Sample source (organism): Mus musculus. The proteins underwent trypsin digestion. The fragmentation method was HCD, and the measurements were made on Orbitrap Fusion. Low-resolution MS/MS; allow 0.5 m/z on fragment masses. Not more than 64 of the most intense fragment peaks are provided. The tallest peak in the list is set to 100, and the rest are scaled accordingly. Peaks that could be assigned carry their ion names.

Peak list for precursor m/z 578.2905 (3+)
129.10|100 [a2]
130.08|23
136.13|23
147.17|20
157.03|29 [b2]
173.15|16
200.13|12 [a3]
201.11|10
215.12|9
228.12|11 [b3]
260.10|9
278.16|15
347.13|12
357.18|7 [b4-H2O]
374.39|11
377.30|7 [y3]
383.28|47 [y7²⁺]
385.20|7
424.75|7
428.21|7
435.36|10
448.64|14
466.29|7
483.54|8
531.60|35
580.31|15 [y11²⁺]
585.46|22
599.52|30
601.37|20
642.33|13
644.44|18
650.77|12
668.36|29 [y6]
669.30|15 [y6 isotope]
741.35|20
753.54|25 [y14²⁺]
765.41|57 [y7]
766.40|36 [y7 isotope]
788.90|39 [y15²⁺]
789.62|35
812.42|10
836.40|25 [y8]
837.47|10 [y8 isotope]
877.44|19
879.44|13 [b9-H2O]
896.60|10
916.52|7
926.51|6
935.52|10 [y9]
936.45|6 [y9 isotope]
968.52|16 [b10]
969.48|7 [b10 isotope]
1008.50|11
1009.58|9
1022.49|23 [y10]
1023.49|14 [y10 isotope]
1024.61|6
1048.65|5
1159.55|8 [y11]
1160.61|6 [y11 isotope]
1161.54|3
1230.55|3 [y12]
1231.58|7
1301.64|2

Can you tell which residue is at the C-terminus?
Arginine [R].

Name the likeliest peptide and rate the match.
GVAFQAHSVAPGSFMAR (99%)